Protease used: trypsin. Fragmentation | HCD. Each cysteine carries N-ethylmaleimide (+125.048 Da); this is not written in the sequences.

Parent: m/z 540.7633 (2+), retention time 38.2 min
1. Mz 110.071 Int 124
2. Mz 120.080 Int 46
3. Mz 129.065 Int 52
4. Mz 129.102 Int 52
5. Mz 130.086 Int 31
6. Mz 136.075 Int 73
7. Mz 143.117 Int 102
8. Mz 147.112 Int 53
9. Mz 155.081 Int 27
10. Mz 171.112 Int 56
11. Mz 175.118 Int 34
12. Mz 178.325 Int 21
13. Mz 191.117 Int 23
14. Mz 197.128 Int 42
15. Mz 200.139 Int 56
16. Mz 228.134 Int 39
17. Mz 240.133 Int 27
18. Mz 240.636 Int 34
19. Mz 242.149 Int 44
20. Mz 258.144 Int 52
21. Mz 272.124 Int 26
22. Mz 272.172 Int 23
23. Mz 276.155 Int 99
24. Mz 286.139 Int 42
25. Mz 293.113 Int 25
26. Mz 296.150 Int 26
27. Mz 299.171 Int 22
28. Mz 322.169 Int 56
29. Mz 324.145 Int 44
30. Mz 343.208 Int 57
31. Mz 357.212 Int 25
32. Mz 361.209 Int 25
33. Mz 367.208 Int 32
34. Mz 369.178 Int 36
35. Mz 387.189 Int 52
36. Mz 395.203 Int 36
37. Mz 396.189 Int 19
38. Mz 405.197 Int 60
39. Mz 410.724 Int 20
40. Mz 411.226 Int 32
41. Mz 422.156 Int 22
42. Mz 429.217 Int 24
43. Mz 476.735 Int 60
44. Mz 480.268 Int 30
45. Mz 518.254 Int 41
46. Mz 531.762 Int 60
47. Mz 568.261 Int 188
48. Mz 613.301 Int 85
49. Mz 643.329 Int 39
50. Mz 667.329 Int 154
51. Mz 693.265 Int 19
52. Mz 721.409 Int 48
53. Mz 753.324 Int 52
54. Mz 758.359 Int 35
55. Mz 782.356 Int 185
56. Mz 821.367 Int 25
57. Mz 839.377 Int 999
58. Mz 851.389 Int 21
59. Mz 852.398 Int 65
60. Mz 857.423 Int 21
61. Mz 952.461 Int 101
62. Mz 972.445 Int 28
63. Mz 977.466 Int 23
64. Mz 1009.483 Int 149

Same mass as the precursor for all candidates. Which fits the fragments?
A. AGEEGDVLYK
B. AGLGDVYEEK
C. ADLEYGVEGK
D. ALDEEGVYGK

Candidate B: AGLGDVYEEK.

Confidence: 0.99
Marked peaks:
| m/z | ion |
|---|---|
| 839.377 | y7 |
| 568.261 | y4 |
| 782.356 | y6 |
| 667.329 | y5 |
| 1009.483 | y9 |
| 143.117 | GL-CO internal |
| 952.461 | y8 |
| 276.155 | y2 |
| 136.075 | Y immonium |
| 405.197 | y3 |
| 531.762 | p-H2O++ |
| 476.735 | y8++ |
| 171.112 | GL internal |
| 147.112 | y1 |
| 258.144 | y2-H2O |
| 387.189 | y3-H2O |
| 129.065 | b2 |
| 129.102 | y1-H2O |
| 242.149 | b3 |
| 286.139 | LGD internal |
| 228.134 | GLG internal |
| 130.086 | y1-NH3 |
| 272.124 | GDV internal |
| 821.367 | y7-H2O |
| 293.113 | YE internal |
| 422.156 | YEE internal |
| 299.171 | b4 |
| 396.189 | b5-H2O |